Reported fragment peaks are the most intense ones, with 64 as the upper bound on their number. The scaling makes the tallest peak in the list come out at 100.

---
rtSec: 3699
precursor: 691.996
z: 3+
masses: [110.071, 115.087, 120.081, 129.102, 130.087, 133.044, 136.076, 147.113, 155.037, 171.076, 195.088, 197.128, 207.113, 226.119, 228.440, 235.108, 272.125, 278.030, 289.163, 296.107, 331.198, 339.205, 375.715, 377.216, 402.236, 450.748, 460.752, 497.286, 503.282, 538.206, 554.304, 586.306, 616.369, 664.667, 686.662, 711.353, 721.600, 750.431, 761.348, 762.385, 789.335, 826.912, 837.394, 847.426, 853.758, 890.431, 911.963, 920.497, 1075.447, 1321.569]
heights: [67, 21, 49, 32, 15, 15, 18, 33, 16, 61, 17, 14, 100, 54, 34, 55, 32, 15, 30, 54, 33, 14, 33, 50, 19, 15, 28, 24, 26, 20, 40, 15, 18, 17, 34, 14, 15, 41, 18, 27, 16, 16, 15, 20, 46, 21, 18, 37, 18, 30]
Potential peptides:
- C[Carbamidomethyl]YVDHLDGDVFHITAPSK, very strong
Formula: C92H136N24O29S
Protein: Versican core protein (Fragments) (Vcan, Q9ERB4)
Protein positions: 243-260
Organism: Rattus norvegicus
Neutral mass: 2072.966 Da
Termini: one end was not made by the enzyme
Residues the ladder does not order: C1-D4, H5-D7, G8-V10, P16-S17
Peaks accounted for: 110.071 Imm-H, 120.081 Imm-F, 129.102 y1-H2O, 130.087 y1-NH3, 133.044 a1, 136.076 Imm-Y, 147.113 y1, 272.125 int(GDV), 296.107 a2, 331.198 y3, 377.216 y7++, 402.236 y4, 450.748 y8++, 497.286 int(VFHI), 503.282 y5, 538.206 b4, 586.306 y11++, 616.369 y6, 1321.569 b11

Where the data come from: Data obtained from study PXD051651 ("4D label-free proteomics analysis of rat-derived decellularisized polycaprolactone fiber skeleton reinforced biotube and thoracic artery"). Organism of origin: Rattus norvegicus. The study profiles the proteins in two decellularized rat-derived scaffolds to judge their capacity to induce vascular regeneration as vascular grafts. It compares a decellularized polycaprolactone fiber skeleton reinforced biotube with decellularized thoracic artery using label-free proteomics. Decellularized scaffolds trypsin-digested; peptides separated on EASY-nLC 1000 nano-UHPLC, NSI ionization, analysed label-free (4D) on Orbitrap Exploris 480. Conditions of this sample: material: decellularized polycaprolactone fiber reinforced biotube. The protein sample was treated with trypsin for digestion. Peptides were fragmented with HCD.